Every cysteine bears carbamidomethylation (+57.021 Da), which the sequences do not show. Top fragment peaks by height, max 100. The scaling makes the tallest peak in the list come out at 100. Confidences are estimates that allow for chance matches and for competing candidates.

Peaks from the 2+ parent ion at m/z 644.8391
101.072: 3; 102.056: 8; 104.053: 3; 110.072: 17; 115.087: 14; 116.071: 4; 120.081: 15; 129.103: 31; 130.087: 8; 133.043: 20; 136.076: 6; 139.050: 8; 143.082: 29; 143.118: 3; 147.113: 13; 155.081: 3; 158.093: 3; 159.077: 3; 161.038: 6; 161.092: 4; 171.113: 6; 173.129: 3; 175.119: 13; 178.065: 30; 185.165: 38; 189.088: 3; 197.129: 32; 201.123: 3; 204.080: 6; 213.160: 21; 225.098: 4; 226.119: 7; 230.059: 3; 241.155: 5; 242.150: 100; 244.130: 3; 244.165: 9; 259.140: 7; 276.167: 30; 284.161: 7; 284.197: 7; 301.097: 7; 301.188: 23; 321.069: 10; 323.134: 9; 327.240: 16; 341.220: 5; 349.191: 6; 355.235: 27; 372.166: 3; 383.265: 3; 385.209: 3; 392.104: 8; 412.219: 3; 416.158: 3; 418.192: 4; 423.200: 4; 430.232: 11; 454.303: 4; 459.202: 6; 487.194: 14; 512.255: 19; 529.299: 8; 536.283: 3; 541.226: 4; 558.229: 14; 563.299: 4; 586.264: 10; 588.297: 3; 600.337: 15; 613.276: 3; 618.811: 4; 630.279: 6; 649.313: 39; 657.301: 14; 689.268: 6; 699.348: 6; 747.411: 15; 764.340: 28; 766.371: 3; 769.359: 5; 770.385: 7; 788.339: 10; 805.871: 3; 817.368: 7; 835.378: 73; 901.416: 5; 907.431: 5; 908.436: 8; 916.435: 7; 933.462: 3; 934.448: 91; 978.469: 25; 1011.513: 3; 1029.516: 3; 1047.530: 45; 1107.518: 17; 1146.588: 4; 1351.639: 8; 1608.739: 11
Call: AAVIVAN(+0.98)HYAMK
Estimated confidence: 99%
Modified residues: deamidation on N7 | Formula: C58H93N15O16S | Theoretical neutral mass: 1287.6645 Da | Error: -0.7 ppm | Intensity explained: 54% | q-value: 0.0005 | From protein: Variant surface glycoprotein MITAT 1.2 (P26332) | Protein positions: 90-101
Peak identities: {"immonium M": 104.053, "immonium H": 110.072, "a2+": 115.087, "y1-H2O+": 129.103, "y1-NH3+": 130.087, "immonium Y": 136.076, "b2+": 143.082, "internal-AV-CO": 143.118, "y1+": 147.113, "internal-AV": 171.113, "internal-VI-CO": 185.165, "internal-VI": 213.160, "b3+": 242.150, "internal-AVI": 284.197, "a4+": 327.240, "y3+": 349.191, "b4+": 355.235, "internal-HYA": 372.166, "internal-AVIV": 383.265, "internal-N(+0.98)HY": 416.158, "y7++": 418.192, "internal-VAN(+0.98)H": 423.200, "b5+": 454.303, "internal-AN(+0.98)HY": 487.194, "y4+": 512.255, "y5+": 649.313, "y6+": 764.340, "y7+": 835.378, "y8+": 934.448, "y9+": 1047.530, "y10+": 1146.588}

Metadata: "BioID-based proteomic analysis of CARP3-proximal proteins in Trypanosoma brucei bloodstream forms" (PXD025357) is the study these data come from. Sample species: Trypanosoma brucei. Experimental condition: material: cells; time: bloodstream form. Protease for the digest: trypsin. Instrument of acquisition: Q Exactive. Processing: isotope clusters collapsed and converted to charge 1; other peaks left as measured.